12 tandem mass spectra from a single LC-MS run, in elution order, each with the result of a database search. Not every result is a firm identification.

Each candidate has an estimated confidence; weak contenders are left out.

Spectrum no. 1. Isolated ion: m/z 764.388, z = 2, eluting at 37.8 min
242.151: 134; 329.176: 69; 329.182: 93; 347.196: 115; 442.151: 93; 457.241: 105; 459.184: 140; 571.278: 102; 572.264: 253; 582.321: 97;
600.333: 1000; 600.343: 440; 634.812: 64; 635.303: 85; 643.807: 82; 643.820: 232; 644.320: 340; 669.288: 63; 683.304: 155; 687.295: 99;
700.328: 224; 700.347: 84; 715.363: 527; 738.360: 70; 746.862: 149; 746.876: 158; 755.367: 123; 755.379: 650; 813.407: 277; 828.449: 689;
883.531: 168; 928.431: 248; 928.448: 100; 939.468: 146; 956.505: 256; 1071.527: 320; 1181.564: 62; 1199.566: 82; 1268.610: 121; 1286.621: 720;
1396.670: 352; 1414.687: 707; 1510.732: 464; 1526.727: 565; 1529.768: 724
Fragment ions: 347.196 y3 +AEK | 600.333 y5 +PK[+27.9949] | 715.363 y6 +D | 828.449 y7 +I | 956.505 y8 +Q | 1071.527 y9 +D | 1286.621 y11 +SQ | 643.820 y11 2+ | 1414.687 y12 +Q | 242.151 b2 +IQ | 329.182 b3 +S | 457.241 b4 +Q | 572.264 b5 +D | 700.328 b6 +Q | 813.407 b7 +I | 928.431 b8 +D | 1181.564 b10 +PK[+27.9949] | 582.321 y5-H2O | 939.468 y8-NH3 | 1268.610 y11-H2O | 634.812 y11-H2O 2+ | 635.303 y11-NH3 2+ | 1396.670 y12-H2O | 683.304 b6-NH3 | 755.379 precursor-H2O 2+ | 459.184 int(QSQD) | 644.320 y11 2+ M+1
Best match: IQSQDQIDPK[+27.9949]AEK (prob. 0.80); or another sequence or form (prob. 0.20)

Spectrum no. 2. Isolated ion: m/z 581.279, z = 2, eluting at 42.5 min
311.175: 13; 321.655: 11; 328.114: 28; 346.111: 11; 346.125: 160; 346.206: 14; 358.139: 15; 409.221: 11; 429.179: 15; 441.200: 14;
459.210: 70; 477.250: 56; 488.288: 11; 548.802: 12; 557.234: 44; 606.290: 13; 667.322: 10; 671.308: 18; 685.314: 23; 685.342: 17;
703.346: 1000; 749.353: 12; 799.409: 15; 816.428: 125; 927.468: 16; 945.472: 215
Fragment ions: 346.206 y3 +AQK | 477.250 y4 +M | 606.290 y5 +E | 703.346 y6 +P | 816.428 y7 +L | 945.472 y8 +E | 346.125 b3 +SEE | 459.210 b4 +L | 685.342 y6-H2O | 799.409 y7-NH3 | 927.468 y8-H2O | 328.114 b3-H2O | 441.200 b4-H2O | 429.179 int(PEMA)
Best match: SEELPEMAQK (prob. 0.99)
Elemental formula: C48H80N12O19S

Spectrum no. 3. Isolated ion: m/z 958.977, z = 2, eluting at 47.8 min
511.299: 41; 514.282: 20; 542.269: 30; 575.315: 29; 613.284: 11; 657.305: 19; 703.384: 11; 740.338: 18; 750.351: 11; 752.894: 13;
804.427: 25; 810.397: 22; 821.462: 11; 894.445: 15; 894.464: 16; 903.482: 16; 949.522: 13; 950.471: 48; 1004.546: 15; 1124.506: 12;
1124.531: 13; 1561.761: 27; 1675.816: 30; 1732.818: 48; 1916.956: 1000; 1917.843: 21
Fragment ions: 575.315 y5 | 703.384 y6 +Q | 804.427 y7 +T | 903.482 y8 +V | 1004.546 y9 +T | 1561.761 y13 | 1675.816 y15 +GG | 1732.818 y16 +G | 542.269 b6 | 657.305 b7 +N[+0.9840] | 514.282 a6 | 950.471 precursor-NH3 2+ | 1916.956 precursor
Best match: ALGGGWN[+0.9840]QQTVTQQQTAK (prob. 0.95)
Elemental formula: C81H129N25O29

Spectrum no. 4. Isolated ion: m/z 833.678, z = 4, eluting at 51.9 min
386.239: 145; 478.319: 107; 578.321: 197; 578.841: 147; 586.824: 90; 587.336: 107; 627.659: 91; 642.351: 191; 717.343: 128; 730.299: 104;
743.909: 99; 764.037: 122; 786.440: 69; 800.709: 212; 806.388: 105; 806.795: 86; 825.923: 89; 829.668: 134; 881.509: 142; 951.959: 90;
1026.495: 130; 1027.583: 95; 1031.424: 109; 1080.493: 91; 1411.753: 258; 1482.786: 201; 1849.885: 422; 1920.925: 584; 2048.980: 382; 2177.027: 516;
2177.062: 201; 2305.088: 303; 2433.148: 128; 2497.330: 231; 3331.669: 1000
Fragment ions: 386.239 y4 | 717.343 y12 2+ | 1849.885 y16 | 1920.925 y17 +A | 2048.980 y18 +Q | 2177.027 y19 +Q | 2305.088 y20 +Q | 2433.148 y21 +Q | 786.440 b7 | 1027.583 b9 +LQ | 578.321 b10 2+ +Q | 642.351 b11 2+ +Q | 1411.753 b12 +Q | 1482.786 b13 +A | 951.959 y17-H2O 2+ | 1080.493 y19-NH3 2+ | 881.509 b8-H2O | 3331.669 precursor
Best match: ITK[+57.0215]TSPTLQQQQASIESWQQQNPEHPAAK (prob. 0.35); or another sequence or form (prob. 0.65)

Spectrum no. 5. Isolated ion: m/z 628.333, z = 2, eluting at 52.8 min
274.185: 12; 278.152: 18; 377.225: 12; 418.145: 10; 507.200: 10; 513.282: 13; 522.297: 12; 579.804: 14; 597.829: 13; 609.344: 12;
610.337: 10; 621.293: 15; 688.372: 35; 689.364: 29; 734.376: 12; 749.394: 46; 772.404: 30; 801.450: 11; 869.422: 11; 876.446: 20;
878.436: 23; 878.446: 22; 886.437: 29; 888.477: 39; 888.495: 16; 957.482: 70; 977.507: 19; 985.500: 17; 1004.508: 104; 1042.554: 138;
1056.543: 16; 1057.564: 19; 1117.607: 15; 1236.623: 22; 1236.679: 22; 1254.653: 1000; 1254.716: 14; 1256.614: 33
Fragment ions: 278.152 y2 +MK | 377.225 y3 +V | 621.293 y5 +DE | 734.376 y6 +L | 876.446 y8 +AA | 1004.508 y9 +Q | 749.394 b7 | 878.436 b8 +E | 977.507 b9 +V | 1254.653 precursor
Best match: HIQAALDEVMK picked at isotope +1 (prob. 0.90)
Elemental formula: C54H91N15O17S

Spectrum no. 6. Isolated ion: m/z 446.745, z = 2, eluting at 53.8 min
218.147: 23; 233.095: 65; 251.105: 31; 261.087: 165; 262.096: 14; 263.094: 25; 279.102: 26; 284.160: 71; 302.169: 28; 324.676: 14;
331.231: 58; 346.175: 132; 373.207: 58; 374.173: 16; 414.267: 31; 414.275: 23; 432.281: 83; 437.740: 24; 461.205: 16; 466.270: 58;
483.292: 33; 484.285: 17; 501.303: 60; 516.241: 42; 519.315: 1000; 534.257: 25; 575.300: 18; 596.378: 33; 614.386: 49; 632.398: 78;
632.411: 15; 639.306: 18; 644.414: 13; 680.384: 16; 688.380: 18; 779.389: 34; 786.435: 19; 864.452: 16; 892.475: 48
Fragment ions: 218.147 y2 +AK | 331.231 y3 +L | 432.281 y4 +T | 519.315 y5 +S | 632.398 y6 +L | 261.087 b2 +D[-18.0106]Y | 374.173 b3 +L | 461.205 b4 +S | 414.275 y4-H2O | 501.303 y5-H2O | 614.386 y6-H2O | 233.095 a2 | 346.175 a3 | 437.740 precursor-H2O 2+ | 892.475 precursor | 284.160 int(LST-H2O) | 302.169 int(LST) | 373.207 int(STLA)
Best match: D[-18.0106]YLSTLAK (prob. 0.85); or another sequence or form (prob. 0.15)
Elemental formula: C41H65N9O13

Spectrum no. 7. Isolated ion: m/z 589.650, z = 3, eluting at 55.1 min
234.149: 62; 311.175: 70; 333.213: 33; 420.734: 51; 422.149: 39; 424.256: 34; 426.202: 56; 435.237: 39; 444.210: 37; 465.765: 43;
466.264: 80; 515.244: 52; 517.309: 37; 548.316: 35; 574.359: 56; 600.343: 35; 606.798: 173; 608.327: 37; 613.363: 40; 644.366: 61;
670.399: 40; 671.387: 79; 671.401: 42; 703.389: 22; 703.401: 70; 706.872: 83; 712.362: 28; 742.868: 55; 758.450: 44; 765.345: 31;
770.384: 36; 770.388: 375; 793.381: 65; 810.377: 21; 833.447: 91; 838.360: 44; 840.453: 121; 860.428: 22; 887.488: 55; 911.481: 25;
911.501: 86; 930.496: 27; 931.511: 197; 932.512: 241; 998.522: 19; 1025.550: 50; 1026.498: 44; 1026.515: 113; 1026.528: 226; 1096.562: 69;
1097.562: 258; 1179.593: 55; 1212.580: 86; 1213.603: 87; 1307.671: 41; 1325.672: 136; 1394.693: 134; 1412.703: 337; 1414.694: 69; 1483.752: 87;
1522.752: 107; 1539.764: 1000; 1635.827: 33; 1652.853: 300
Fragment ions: 234.149 y2 +SK | 333.213 y3 +V | 574.359 y5 +QL | 703.401 y6 +E | 840.453 y7 +H | 420.734 y7 2+ | 911.501 y8 +A | 1026.515 y9 +N[+0.9840] | 1097.562 y10 +A | 1212.580 y11 +D | 606.798 y11 2+ | 1325.672 y12 +I | 1412.703 y13 +S | 1483.752 y14 +A | 1307.671 y12-H2O | 1394.693 y13-H2O | 1522.752 y15-H2O | 1635.827 y16-H2O | 424.256 b5-H2O
Best match: ILGASIDAN[+0.9840]AHEQLVSK (prob. 0.98)
Elemental formula: C76H127N21O27

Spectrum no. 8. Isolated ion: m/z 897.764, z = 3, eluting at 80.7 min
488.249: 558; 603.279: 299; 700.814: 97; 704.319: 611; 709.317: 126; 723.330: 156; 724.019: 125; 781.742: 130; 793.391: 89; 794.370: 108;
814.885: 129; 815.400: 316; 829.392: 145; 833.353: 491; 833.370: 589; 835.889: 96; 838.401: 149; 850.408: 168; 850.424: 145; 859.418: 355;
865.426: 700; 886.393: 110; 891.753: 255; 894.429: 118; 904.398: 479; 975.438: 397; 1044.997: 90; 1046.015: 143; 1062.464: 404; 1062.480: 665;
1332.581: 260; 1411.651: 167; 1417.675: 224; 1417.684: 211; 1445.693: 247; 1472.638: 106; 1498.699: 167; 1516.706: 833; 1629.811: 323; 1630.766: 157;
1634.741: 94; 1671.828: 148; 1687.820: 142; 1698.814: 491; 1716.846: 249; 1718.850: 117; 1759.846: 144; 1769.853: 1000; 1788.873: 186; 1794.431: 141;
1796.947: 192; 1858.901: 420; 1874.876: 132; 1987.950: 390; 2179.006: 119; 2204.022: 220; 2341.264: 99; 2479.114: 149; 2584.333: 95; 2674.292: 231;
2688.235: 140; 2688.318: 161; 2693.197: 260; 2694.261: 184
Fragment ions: 488.249 y4 | 603.279 y5 +D | 704.319 y6 +T | 833.370 y7 +E | 904.398 y8 +A | 975.438 y9 +A | 1062.464 y10 +S | 2179.006 y20 | 2479.114 y23 +N[+0.9840]GQ | 1332.581 b12 | 1445.693 b13 +L | 723.330 b13 2+ | 1516.706 b14 +A | 1629.811 b15 +L | 815.400 b15 2+ | 1716.846 b16 +S | 894.429 b17 2+ +A | 1858.901 b18 +A | 1987.950 b19 +E | 1044.997 b20 2+ +T | 2204.022 b21 +D | 886.393 y8-H2O | 1498.699 b14-H2O | 1698.814 b16-H2O | 850.408 b16-NH3 2+ | 1769.853 b17-H2O | 1417.675 a13 | 891.753 precursor-H2O 3+
Best match: VLN[+0.9840]GQGDTHFDFLALSAAETDPDTR (prob. 0.80); or another sequence or form (prob. 0.20)

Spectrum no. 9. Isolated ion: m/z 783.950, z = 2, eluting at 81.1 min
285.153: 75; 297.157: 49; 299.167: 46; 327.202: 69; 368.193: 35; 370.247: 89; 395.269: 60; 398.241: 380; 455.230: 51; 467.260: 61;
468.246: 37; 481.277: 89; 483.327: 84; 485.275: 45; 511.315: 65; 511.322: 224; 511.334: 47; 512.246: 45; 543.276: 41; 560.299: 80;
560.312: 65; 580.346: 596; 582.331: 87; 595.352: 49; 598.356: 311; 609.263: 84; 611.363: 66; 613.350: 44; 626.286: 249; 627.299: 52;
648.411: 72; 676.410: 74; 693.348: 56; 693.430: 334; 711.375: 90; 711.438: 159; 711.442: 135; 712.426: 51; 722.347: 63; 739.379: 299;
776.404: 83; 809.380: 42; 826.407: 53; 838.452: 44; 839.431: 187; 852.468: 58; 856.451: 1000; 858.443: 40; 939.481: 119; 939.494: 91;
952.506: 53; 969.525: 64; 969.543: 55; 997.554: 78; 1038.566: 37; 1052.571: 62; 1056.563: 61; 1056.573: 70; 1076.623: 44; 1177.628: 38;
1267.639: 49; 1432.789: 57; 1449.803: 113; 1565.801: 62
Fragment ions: 560.299 y6 | 856.451 y9 +PAQ | 969.543 y10 +L | 1056.573 y11 +S | 327.202 b3 +IVN | 398.241 b4 +A | 511.322 b5 +I | 598.356 b6 +S | 711.442 b7 +L | 1449.803 b15 | 543.276 y6-NH3 | 838.452 y9-H2O | 839.431 y9-NH3 | 952.506 y10-NH3 | 1038.566 y11-H2O | 580.346 b6-H2O | 693.430 b7-H2O | 1076.623 b11-H2O | 1432.789 b15-NH3 | 370.247 a4 | 483.327 a5 | 285.153 int(VNA) | 297.157 int(PAQ) | 512.246 int(PAQSAG)
Best match: IVNAISLPAQSAGNLV (prob. 0.90)
Elemental formula: C69H119N19O22

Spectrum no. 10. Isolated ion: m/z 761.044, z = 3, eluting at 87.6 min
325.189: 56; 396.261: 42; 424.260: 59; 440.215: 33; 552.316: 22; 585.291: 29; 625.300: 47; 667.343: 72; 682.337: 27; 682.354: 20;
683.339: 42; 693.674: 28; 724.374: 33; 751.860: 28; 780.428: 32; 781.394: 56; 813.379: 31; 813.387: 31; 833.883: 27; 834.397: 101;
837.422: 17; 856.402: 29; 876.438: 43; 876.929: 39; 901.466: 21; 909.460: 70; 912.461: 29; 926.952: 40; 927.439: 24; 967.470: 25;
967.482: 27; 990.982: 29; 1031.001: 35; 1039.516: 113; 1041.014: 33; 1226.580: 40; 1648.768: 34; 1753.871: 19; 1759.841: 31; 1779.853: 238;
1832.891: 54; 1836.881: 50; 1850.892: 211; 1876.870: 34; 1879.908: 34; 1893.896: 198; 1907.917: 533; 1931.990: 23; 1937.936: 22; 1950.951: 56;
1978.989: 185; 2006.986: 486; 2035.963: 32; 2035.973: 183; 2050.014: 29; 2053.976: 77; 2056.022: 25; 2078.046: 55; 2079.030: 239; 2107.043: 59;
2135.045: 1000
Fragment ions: 2053.976 y19 | 325.189 b4 | 424.260 b5 +V | 552.316 b6 +Q | 667.343 b7 +D | 780.428 b8 +I | 1836.881 b16 | 1893.896 b17 +G | 2006.986 b18 +I | 1039.516 b19 2+ +A | 2135.045 b20 +G | 856.402 y16-H2O 2+ | 2035.973 y19-H2O | 1876.870 b17-NH3 | 1031.001 b19-NH3 2+ | 396.261 a5 | 1978.989 a18 | 2107.043 a20 | 440.215 int(PVQD)
Best match: AGVPVQDIEMWQFHPTGIAGAG (prob. 0.99)
Elemental formula: C103H153N27O30S

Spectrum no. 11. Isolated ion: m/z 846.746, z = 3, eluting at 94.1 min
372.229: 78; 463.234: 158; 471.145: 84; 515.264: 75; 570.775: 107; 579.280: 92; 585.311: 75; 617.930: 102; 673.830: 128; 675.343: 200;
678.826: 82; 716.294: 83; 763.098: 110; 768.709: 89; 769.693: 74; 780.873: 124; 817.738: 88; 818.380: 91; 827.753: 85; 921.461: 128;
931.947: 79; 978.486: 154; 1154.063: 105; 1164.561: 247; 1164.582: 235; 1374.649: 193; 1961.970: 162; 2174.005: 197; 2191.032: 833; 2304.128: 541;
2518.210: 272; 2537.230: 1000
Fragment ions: 921.461 y8 | 978.486 y9 +G | 1164.561 y10 +W | 931.947 y16 2+ | 1961.970 y17 +V | 2191.032 y19 +N[+0.9840]N | 2304.128 y20 +I | 768.709 y20 3+ | 1374.649 b12 | 780.873 b13 2+ +W | 2174.005 y19-NH3 | 678.826 b12-H2O 2+
Best match: SFIN[+0.9840]NVPHMSFVWGDDNVAFLK (prob. 0.40); or SFINN[+0.9840]VPHMSFVWGDDNVAFLK (prob. 0.40); or another sequence or form (prob. 0.20)
The fragments leave the site open.

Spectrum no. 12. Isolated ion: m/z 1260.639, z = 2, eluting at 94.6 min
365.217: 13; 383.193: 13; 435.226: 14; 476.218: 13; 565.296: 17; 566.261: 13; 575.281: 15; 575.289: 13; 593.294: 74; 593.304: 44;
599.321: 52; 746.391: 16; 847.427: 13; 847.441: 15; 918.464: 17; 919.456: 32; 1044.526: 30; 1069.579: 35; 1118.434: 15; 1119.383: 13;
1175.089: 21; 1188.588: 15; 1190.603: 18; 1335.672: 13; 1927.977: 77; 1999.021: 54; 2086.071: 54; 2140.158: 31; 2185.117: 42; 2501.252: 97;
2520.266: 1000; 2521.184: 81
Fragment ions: 365.217 y3 +FAK | 599.321 y5 +SF | 746.391 y6 +F | 847.441 y7 +T | 1335.672 y13 | 1927.977 y19 | 1999.021 y20 +A | 2086.071 y21 +S | 2185.117 y22 +V | 435.226 b4 | 593.294 b6 +SA | 918.464 b9 +PID | 575.281 b6-H2O | 2520.266 precursor | 383.193 int(PIDG)
Best match: TAYVSAPIDGPLGSGSTVTFSFFAK (prob. 0.90)
Elemental formula: C117H174N26O36

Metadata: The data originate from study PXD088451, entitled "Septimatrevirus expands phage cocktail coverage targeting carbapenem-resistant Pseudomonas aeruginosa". Septimatrevirus and Pbunavirus phages were isolated and characterized for host range against carbapenem-resistant Pseudomonas aeruginosa, cytotoxicity and cocktail stability. Proteomics was used to characterize a purified phage preparation (virion proteins); a single run is deposited. Proteins extracted in SDT buffer at 95°C, FASP digestion with trypsin, peptides extracted with formic acid/acetonitrile into PEG-preloaded vials; nanoLC (RSLC, 2-column, 108 min) DDA on timsTOF HT. Enzyme: trypsin. The instrument was timsTOF HT.